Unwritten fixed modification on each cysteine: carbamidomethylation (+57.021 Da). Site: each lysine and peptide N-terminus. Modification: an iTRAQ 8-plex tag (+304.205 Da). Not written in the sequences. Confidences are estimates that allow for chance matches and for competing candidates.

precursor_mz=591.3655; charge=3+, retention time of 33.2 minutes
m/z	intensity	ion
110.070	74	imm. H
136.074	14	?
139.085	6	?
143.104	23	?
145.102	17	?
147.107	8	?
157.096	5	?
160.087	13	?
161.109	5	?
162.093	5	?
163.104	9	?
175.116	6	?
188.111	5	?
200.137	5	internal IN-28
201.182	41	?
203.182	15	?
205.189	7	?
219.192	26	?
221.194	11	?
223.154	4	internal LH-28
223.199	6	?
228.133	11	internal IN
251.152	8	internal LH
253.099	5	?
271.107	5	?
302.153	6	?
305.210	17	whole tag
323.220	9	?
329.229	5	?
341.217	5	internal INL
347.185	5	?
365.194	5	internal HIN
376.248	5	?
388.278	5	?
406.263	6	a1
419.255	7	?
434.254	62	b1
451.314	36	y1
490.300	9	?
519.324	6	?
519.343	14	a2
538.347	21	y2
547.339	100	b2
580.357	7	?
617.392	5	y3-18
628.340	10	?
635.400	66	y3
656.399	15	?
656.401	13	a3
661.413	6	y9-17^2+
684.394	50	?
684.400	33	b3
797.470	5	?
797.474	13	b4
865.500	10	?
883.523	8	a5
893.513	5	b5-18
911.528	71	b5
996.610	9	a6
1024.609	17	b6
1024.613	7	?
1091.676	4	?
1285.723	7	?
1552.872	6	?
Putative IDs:
1. ELHINLIPSK [99%]
Molecular formula: C67[13C]14H138N20[15N]2O21 | Calculated monoisotopic mass: 1771.0817 Da | Precursor error: -4.0 ppm | Share of listed intensity explained: 60% | Cleavages seen: 9 of 9 | From protein: Heat shock protein HSP 90-alpha (Hsp90aa1, P07901) | Taxon: Mus musculus

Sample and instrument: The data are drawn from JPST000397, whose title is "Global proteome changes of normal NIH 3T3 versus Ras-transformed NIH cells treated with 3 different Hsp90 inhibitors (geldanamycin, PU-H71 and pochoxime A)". Species of origin: Mus musculus. Protein digestion was performed with trypsin. Acquisition was done on TripleTOF 5600.